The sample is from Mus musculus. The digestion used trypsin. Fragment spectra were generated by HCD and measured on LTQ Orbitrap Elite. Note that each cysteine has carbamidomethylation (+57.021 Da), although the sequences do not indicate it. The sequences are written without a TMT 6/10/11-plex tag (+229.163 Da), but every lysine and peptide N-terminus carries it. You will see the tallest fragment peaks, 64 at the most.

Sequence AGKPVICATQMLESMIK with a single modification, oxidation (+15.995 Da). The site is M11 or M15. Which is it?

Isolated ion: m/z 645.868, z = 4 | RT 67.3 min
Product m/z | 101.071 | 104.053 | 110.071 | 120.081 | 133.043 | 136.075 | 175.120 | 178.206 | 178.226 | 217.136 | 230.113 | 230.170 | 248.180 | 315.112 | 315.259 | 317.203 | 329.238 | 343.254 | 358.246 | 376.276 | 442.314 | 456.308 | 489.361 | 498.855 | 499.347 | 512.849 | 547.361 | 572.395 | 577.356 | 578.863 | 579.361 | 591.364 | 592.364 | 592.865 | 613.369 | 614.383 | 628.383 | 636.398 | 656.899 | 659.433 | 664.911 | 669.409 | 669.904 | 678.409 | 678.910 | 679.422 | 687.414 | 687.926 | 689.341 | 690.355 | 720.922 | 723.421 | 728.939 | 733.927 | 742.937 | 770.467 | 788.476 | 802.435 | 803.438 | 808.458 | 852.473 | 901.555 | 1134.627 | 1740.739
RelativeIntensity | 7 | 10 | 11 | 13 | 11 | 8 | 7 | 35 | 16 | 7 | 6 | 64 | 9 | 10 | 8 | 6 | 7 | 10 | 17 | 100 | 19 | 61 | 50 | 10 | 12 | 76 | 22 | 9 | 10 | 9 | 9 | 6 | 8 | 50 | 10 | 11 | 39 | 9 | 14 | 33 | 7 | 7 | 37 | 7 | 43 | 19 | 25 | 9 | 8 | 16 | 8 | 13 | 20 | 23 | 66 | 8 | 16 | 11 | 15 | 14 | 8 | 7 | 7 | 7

Supporting ion data: y3 at 636.398, y4 at 723.421 and b11++ at 808.458. Fit: M15, not M11. Result: site M15, AGKPVICATQMLESM[+15.9949]IK.

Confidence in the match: firm
Ion assignments: 376.276 y1 +K, 489.361 y2 +I, 636.398 y3 +M[+15.9949], 723.421 y4 +S, 852.473 y5 +E, 358.246 b3++ +AGK, 456.308 b5++ +PV, 512.849 b6++ +I, 592.865 b7++ +C, 628.383 b8++ +A, 678.910 b9++ +T, 742.937 b10++ +Q, 808.458 b11++ +M, 572.395 y3-CH4SO, 659.433 y4-CH4SO, 788.476 y5-CH4SO, 901.555 y6-CH4SO, 690.355 y10-NH3++, 669.904 b9-H2O++, 733.927 b10-H2O++, 230.113 TQ internal, 101.071 immonium Q, 104.053 immonium M, 133.043 immonium C(cam), 230.170 tag ion